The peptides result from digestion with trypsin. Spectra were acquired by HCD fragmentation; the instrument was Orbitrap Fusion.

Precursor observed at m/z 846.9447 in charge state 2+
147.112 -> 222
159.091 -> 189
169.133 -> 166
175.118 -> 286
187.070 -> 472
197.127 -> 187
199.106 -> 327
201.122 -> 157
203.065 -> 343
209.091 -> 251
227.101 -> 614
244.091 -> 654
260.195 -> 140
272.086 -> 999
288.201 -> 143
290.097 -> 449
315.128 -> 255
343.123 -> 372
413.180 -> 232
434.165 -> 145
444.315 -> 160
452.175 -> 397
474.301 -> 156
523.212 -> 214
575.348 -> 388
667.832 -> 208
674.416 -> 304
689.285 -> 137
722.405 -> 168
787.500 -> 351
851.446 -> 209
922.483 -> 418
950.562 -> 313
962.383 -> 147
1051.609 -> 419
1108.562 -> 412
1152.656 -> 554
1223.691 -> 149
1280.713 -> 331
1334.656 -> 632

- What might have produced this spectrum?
  EPGEGATTYLVTSVLR
Confidence in the match: 0.99

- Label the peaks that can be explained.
  175.118 = y1, 187.070 = int GE, 199.106 = a2, 201.122 = int VT, 209.091 = b2-H2O, 227.101 = b2, 244.091 = int GEG, 288.201 = y2, 315.128 = int GEGA, 452.175 = b5-H2O, 474.301 = y4, 523.212 = b6-H2O, 575.348 = y5, 674.416 = y6, 787.500 = y7, 950.562 = y8, 1051.609 = y9, 1152.656 = y10, 1223.691 = y11, 1280.713 = y12